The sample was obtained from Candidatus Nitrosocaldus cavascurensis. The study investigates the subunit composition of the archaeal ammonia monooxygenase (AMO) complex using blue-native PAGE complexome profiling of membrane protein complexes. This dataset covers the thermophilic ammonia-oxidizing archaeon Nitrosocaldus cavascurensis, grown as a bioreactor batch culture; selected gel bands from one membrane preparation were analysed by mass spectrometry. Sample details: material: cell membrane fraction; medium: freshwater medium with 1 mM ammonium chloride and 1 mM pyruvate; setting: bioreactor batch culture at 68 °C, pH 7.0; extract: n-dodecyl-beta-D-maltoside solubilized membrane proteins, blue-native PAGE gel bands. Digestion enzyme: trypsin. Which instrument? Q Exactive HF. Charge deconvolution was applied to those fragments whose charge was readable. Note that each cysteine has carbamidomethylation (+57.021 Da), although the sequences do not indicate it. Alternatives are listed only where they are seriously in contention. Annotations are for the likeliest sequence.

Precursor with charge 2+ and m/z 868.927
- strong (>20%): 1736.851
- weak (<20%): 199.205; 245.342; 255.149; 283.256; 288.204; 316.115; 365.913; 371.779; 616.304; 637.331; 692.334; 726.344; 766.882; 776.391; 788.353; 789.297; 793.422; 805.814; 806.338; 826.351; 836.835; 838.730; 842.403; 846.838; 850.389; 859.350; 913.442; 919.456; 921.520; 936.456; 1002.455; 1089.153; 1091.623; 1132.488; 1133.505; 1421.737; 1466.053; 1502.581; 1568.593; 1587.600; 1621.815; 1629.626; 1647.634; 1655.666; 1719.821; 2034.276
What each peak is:
mz,ion
1736.851,precursor
793.422,y7
921.520,y8
1091.623,y10
1421.737,y13
1621.815,y15
637.331,y5
288.204,y2
766.882,y14-18(2+)
316.115,b3
776.391,y7-17
Match: DAESNEGIKGVGYELR
Est. probability: 0.90
PTMs: none | Molecular formula: C73H117N21O28 | Explained intensity: 52% | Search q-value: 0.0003 | From protein: Putative S-layer domain protein (NCAV_1577, A0A2K5ASX3) | Location: 70-85 | Protein's organism: Candidatus Nitrosocaldus | Observed mass: 1735.839 Da